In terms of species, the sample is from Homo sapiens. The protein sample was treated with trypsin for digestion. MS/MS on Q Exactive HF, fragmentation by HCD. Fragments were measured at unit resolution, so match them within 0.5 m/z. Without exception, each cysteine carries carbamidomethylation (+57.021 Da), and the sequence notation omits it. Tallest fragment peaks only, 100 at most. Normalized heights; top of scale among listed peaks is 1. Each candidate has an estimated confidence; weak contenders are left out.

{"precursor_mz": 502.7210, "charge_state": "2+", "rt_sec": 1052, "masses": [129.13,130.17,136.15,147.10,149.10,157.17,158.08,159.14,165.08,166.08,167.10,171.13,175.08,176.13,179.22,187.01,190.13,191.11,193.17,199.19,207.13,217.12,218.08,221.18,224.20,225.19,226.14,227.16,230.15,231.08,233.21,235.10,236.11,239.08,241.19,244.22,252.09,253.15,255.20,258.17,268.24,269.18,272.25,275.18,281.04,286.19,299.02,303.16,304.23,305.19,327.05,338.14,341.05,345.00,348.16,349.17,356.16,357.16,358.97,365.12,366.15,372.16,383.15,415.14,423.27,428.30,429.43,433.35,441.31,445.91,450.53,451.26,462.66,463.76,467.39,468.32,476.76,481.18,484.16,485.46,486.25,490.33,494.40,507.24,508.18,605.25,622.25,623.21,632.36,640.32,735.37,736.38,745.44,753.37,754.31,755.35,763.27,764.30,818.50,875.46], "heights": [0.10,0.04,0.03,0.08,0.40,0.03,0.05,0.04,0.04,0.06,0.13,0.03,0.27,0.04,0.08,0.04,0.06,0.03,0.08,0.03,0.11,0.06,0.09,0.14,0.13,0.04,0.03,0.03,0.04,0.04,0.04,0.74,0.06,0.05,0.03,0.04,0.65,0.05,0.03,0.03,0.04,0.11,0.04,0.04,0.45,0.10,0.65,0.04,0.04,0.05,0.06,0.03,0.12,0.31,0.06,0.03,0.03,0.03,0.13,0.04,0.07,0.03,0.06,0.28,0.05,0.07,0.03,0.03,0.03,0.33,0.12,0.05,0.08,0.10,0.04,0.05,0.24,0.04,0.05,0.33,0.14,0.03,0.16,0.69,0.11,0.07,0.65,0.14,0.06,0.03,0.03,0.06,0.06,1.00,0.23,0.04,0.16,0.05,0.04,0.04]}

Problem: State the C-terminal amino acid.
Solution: Arginine (R)

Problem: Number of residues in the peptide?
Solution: Number of residues: 8.

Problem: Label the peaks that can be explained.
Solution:
* 158.08 = y1-NH3
* 175.08 = y1
* 224.20 = a2
* 235.10 = b2-NH3
* 252.09 = b2
* 286.19 = y2-NH3
* 303.16 = y2
* 365.12 = b3-H2O
* 366.15 = b3-NH3
* 383.15 = b3
* 445.91 = y7 2+
* 481.18 = b4-NH3
* 507.24 = y4
* 508.18 = y4 isotope
* 605.25 = y5-NH3
* 622.25 = y5
* 623.21 = y5 isotope
* 735.37 = y6-H2O
* 753.37 = y6
* 754.31 = y6 isotope

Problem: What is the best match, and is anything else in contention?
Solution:
* NHMDGFQR [99%]

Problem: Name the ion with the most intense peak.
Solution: m/z 753.37 = y6; the last 6 residues (MDGFQR), charge 1+.

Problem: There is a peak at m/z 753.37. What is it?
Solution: Identity of m/z 753.37: y6 - the last 6 residues (MDGFQR), charge 1+.